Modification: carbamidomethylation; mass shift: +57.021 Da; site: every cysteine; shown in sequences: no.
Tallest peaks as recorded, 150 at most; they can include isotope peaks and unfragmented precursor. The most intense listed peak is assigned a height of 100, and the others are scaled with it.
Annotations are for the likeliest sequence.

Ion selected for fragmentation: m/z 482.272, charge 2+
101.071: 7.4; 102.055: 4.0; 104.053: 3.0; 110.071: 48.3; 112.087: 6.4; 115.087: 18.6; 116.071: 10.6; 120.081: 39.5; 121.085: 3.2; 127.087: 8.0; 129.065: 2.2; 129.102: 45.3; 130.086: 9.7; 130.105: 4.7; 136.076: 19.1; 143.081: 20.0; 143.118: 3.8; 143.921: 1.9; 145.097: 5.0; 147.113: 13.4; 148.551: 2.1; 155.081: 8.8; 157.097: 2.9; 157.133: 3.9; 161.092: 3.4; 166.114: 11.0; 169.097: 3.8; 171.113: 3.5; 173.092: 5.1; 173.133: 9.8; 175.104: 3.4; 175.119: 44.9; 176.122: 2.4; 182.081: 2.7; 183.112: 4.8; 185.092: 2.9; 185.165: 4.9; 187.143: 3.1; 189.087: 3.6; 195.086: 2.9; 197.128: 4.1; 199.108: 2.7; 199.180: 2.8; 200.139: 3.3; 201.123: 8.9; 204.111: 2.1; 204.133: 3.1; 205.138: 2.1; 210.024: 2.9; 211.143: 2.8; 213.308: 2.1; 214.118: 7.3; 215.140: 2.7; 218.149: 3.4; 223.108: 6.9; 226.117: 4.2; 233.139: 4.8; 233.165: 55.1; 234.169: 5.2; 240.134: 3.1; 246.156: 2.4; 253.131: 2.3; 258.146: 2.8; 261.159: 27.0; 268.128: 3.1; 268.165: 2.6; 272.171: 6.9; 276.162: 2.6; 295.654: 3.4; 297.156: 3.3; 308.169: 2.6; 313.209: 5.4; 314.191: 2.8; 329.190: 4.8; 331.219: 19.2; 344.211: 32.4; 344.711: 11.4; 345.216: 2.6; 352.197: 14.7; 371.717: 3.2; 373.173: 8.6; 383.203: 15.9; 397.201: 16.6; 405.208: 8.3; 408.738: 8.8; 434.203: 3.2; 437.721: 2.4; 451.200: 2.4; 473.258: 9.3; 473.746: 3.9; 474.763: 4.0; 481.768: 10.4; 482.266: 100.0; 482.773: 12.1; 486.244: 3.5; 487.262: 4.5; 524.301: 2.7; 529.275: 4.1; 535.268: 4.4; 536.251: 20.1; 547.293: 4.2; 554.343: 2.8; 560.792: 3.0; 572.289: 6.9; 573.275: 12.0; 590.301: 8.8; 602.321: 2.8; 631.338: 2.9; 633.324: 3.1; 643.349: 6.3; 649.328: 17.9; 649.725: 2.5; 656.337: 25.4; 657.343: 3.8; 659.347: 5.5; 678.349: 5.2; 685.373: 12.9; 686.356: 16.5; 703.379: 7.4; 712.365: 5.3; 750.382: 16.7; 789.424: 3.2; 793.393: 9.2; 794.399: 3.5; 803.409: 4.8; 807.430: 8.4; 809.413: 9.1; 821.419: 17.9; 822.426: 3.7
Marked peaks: 175.119 y1 +R; 331.219 y2 +R; 258.146 b2 +KE; 373.173 b3 +D; 633.324 b5 +IF; 789.424 b6 +R; 313.209 y2-H2O; 314.191 y2-NH3; 240.134 b2-H2O; 102.055 Imm-E; 112.087 Imm-R-NH3; 120.081 Imm-F; 121.085 Imm-F isotope; 176.122 y1 isotope
Sequence: KEDIFRR (40%)
Measured neutral mass: 962.529 Da

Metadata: The sample is from Mus musculus. Experimental condition: genotype: wild type; material: spleen; extract: integral membrane fraction (carbonate-extracted); time: adult. Proteolysis: trypsin.